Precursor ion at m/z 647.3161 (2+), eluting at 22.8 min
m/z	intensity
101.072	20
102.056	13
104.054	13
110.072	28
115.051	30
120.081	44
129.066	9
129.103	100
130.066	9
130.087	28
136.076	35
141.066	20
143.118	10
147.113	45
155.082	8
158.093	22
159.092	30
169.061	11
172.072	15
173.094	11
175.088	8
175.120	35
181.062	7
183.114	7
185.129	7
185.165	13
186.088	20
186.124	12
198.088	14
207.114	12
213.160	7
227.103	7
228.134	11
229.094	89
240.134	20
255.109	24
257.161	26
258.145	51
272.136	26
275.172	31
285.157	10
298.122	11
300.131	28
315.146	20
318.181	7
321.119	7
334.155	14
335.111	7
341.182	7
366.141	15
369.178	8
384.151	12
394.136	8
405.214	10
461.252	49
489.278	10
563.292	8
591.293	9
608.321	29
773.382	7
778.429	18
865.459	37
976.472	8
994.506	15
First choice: GGNAESGLFWQK 99%
Theoretical neutral mass: 1292.6149 Da; Precursor error: +2.1 ppm; Share of listed intensity explained: 64%; Bond coverage: 9 of 11; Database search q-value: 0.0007; Protein: Uncharacterized protein (NITMOv2_4475, A0A0K2GIZ3); Location: 67-78; Protein's organism: Nitrospira moscoviensis; Measured neutral mass: 1292.618 Da; Termini: one end was not made by the enzyme
Peak annotations: 101.07 -> imm Q; 102.06 -> imm E; 115.05 -> b2; 120.08 -> imm F; 129.10 -> y1-H2O; 130.09 -> y1-NH3; 147.11 -> y1; 158.09 -> internal NA-CO; 159.09 -> imm W; 172.07 -> internal GN; 186.09 -> internal NA; 229.09 -> b3; 257.16 -> y2-H2O; 258.15 -> y2-NH3; 272.14 -> a4; 275.17 -> y2; 300.13 -> b4; 315.15 -> internal WQ; 318.18 -> internal GLF; 334.16 -> internal FW; 405.21 -> internal SGLF; 461.25 -> y3; 591.29 -> y4-NH3; 608.32 -> y4; 778.43 -> y6; 865.46 -> y7; 994.51 -> y8

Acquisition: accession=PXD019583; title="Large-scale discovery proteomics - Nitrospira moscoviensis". The sample originates from Nitrospira moscoviensis. Recorded for this sample: strain: M-1; genome: NZ_CP011801.1; material: cells; medium: NOB mineral salts medium with nitrite; setting: membrane bioreactor, steady state; extract: membrane protein fraction (DDM solubilised). The sample was digested using trypsin. These spectra were measured on Q Exactive.